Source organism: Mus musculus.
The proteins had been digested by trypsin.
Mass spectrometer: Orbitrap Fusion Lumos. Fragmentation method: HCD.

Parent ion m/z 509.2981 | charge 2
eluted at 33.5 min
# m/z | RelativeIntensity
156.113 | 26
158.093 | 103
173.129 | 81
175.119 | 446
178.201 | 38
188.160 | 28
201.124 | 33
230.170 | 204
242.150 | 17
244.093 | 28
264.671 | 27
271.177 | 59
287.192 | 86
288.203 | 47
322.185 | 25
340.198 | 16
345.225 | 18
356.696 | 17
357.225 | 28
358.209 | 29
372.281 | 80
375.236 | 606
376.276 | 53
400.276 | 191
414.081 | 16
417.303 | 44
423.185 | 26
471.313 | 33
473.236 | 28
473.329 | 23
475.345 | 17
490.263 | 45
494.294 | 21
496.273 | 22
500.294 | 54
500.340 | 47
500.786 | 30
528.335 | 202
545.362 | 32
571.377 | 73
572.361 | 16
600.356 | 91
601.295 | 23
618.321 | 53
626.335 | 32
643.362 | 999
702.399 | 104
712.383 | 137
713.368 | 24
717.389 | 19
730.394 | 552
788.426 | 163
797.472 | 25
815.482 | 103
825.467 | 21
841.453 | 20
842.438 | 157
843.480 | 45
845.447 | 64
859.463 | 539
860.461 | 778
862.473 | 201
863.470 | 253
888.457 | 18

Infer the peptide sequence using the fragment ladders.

Precursor at m/z 509.2981 and 2+, hence neutral mass 1016.582 Da.

y series | from C-terminus | start H2O + H+ (19.018):
y1 175.119: +156.101 = R
y2 288.203: +113.084 = L/I
y3 375.236: +87.033 = S
y4 490.263: +115.027 = D
y5 618.321: +128.058 = Q
Remainder from the last y ion to MH+: 399.27 = possibly A + V, or G + L/I, after taking off the terminal +229.16

The b-ion series, read from the N-terminus, with a start of 1.007 (one proton):
b1 287.192: +286.185 = G with the terminal +229.16
b2 400.276: +113.084 = L/I
b3 528.335: +128.059 = Q
b4 643.362: +115.027 = D
b5 730.394: +87.032 = S
b6 843.480: +113.086 = L/I
The whole peptide (MH+ - H2O) lies 156.10 above the last b ion, matching R

Match: [+229.1629]-GLQDSIR, calculated mass 1016.582 Da. The mass differences alone cannot distinguish L from I.

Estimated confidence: confident, 99%
Peak assignments: 175.119 y1; 288.203 y2; 375.236 y3; 490.263 y4; 618.321 y5; 287.192 b1; 400.276 b2; 528.335 b3; 643.362 b4; 730.394 b5; 843.480 b6; 158.093 y1-NH3; 271.177 y2-NH3; 357.225 y3-H2O; 358.209 y3-NH3; 473.236 y4-NH3; 601.295 y5-NH3; 626.335 b4-NH3; 712.383 b5-H2O; 713.368 b5-NH3; 825.467 b6-H2O; 372.281 a2; 500.340 a3; 702.399 a5; 815.482 a6; 500.294 precursor-H2O 2+; 500.786 precursor-NH3 2+; 173.129 SI-CO internal; 201.124 SI internal; 242.150 LQ internal; 244.093 QD internal; 230.170 cleaved tag